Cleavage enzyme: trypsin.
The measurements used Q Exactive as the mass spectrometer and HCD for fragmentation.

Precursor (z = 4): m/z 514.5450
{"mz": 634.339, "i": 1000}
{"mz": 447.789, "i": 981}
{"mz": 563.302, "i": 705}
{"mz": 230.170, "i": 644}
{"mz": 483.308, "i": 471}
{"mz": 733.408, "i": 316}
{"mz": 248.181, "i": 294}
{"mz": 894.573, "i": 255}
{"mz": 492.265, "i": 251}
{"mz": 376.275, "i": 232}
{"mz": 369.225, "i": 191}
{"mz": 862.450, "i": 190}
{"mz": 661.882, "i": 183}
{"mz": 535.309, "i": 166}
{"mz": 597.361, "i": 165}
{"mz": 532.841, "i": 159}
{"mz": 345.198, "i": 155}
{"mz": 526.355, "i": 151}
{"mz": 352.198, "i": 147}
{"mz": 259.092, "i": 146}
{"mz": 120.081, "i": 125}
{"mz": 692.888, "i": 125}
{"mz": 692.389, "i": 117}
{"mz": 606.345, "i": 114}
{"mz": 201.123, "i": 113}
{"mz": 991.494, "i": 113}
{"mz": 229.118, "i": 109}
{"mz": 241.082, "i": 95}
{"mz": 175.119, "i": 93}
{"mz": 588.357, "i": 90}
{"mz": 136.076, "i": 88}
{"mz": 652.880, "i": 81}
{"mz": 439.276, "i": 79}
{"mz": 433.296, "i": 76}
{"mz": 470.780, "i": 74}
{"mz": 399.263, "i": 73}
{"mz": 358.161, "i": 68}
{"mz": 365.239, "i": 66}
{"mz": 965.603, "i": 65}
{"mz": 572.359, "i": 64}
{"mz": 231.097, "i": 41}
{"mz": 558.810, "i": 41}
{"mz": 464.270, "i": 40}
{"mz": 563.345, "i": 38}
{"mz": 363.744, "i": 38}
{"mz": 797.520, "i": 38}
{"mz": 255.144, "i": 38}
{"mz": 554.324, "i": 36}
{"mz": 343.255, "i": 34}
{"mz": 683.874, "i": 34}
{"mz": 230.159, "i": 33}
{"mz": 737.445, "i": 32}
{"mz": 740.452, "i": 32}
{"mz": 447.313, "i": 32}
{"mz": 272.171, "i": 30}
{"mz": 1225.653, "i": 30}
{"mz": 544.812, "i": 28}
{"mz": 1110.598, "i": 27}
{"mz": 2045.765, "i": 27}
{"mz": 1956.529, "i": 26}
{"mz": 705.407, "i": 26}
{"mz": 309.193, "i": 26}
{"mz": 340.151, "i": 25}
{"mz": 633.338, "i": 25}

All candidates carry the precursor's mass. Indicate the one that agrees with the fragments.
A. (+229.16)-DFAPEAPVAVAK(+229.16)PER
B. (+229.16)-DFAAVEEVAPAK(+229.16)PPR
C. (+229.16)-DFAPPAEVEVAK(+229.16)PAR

Answer: B, (+229.16)-DFAAVEEVAPAK(+229.16)PPR. Matched b and y ions stand at 4 for A, 20 for B and 4 for C.

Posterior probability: 0.99
Fragment assignments: 120.08 Imm-F, 175.12 y1, 201.12 int(VE-CO), 229.12 int(VE), 230.17 intact tag, 231.10 int(EE-CO), 241.08 int(EE-H2O), 255.14 y2-NH3, 259.09 int(EE), 272.17 y2, 340.15 int(VEE-H2O), 345.20 b1, 352.20 y3-NH3, 358.16 int(VEE), 363.74 y4^2+, 369.23 y3, 399.26 y5^2+, 439.28 y6-NH3^2+, 447.79 y6^2+, 464.27 a2, 483.31 y7^2+, 492.27 b2, 526.36 int(PAK(+229.16)), 532.84 y8^2+, 535.31 a3, 563.30 b3, 588.36 y9-H2O^2+, 597.36 y9^2+, 606.35 a4, 634.34 b4, 652.88 y10-H2O^2+, 661.88 y10^2+, 733.41 b5, 797.52 y5, 862.45 b6, 894.57 y6, 965.60 y7, 991.49 b7